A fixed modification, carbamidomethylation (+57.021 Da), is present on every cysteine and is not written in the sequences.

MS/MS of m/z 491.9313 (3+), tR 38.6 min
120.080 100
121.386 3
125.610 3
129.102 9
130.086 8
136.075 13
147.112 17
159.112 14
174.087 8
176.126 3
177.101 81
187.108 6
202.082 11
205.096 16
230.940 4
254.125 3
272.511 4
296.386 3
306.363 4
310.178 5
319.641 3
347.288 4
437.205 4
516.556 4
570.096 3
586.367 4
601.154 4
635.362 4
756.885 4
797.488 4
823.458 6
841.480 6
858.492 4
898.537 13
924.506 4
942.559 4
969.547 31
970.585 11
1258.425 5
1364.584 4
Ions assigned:
ion	m/z
immonium F	120.080
y_1-H2O	129.102
y_1-NH3	130.086
immonium Y	136.075
y_1	147.112
internal-SV-CO	159.112
internal-NS-CO	174.087
a_2	177.101
internal-SV	187.108
internal-NS	202.082
b_2	205.096
y_2	310.178
y_8	969.547
Candidates:
- GFNSVATARIFYK (probable, 90%)
Modified residues: none
Elemental formula: C69H104N18O18
Precursor mass error: -3.7 ppm
Backbone bonds with an ion: 4 of 12
Protein match: Epoxide hydrolase 1 (EPHX1, P07099)
Protein's organism: Homo sapiens

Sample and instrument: organism=Homo sapiens. Digested with trypsin. Acquired with HCD fragmentation.